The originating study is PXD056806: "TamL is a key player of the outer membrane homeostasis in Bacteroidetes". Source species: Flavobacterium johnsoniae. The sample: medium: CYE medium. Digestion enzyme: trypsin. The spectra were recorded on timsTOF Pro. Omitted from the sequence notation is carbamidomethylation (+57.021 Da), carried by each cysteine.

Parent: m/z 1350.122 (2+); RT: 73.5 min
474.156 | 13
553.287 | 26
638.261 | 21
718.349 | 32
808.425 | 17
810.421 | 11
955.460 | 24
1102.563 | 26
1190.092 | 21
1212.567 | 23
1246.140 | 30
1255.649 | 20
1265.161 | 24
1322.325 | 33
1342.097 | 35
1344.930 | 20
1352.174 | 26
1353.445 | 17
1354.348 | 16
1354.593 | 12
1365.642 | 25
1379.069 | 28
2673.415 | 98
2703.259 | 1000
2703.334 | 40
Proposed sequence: YDGSSKFPTNEQWGFFPSASVGYK [0.60]; or another sequence or form [0.40]
Observed mass: 2698.229 Da
Peak labels: y5 (553.287), y8 (808.425), y10 (1102.563), b12 (1354.593)